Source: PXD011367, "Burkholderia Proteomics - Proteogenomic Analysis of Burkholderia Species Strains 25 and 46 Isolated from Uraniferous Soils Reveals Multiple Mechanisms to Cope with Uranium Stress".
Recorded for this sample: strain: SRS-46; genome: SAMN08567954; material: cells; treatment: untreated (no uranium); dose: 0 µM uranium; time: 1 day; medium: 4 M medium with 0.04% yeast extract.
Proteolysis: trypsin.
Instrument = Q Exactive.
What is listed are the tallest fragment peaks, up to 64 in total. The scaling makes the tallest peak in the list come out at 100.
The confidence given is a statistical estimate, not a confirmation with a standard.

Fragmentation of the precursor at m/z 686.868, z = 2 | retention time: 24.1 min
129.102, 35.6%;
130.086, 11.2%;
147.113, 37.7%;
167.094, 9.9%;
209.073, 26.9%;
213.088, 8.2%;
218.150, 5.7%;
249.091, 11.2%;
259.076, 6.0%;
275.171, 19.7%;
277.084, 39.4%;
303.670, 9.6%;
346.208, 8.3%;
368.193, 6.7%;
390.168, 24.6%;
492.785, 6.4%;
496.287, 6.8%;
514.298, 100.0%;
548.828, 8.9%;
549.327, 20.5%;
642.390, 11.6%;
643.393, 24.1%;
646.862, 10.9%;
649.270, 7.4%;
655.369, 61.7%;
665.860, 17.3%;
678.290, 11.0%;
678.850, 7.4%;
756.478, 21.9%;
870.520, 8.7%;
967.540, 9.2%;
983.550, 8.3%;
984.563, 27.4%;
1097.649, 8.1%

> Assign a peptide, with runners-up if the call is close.
M(ox)ELNNLKPAAGAK
Reliability: 0.99

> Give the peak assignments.
129.102 y1-18 | 130.086 y1-17 | 147.113 y1 | 213.088 b2-64 | 218.150 y2 | 249.091 a2 | 259.076 b2-18 | 275.171 y3 | 277.084 b2 | 346.208 y4 | 368.193 internal PAAGA | 390.168 b3 | 514.298 y6 | 548.828 y11^2 | 642.390 y7 | 983.550 y10

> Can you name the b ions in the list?
b2 and b3.

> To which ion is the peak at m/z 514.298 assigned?
m/z 514.298 is identified as y6, representing the last 6 residues (PAAGAK), charge 1+.

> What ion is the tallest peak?
The peak at m/z 514.298 is y6: the last 6 residues (PAAGAK), charge 1+.

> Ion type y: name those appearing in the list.
y1, y2, y3, y4, y6, y7, y10 and y11.